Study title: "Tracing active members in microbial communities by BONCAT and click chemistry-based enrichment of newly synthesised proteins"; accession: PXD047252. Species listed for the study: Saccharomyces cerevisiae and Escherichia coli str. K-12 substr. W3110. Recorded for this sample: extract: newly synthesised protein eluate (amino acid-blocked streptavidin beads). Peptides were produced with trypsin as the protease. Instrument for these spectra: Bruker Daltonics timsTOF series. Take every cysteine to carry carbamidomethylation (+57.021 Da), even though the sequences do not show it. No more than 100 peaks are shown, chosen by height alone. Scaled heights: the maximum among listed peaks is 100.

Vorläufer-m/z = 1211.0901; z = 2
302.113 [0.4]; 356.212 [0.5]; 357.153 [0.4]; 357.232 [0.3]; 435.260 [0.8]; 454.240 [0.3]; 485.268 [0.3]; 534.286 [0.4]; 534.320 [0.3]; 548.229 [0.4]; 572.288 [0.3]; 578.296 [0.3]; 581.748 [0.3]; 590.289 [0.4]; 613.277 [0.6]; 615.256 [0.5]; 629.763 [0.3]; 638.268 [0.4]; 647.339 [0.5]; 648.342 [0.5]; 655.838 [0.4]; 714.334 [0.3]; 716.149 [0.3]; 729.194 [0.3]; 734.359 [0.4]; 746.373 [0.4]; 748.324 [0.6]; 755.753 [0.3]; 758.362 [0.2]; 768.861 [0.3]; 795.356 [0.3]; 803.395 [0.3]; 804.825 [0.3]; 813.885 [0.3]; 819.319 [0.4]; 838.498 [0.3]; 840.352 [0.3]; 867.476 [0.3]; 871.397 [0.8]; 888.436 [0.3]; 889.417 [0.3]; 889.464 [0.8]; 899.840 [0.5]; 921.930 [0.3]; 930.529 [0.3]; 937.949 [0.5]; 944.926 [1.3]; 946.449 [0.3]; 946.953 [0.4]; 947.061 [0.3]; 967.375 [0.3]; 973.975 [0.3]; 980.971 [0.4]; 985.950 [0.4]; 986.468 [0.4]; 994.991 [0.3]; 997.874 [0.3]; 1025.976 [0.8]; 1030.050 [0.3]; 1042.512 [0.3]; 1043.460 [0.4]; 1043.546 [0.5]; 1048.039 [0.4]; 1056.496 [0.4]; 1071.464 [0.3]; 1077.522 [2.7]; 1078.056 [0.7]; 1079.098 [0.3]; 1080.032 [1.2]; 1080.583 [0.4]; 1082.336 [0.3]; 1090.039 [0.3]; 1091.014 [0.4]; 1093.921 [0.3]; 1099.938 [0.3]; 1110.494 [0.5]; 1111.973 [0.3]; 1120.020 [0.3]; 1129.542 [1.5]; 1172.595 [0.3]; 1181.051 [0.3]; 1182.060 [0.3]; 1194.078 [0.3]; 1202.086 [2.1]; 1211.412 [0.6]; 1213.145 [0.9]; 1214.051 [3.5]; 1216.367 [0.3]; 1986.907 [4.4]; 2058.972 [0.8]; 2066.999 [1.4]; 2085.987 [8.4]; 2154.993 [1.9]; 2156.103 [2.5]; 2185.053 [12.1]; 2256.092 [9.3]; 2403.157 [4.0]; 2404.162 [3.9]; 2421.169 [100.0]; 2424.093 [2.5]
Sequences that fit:
1. ITCHTQQKEALEDADFVVVAF	0.60
Observed mass: 2420.166 Da
Identified fragments: 357.153 b3-H2O, 435.260 y4, 534.320 y5, 590.289 b10-H2O++, 613.277 b5, 655.838 b11++, 768.861 b13-H2O++, 867.476 y8, 1120.020 b20-NH3++, 1202.086 prec-H2O++, 1986.907 b17, 2085.987 b18, 2185.053 b19, 2256.092 b20, 2421.169 prec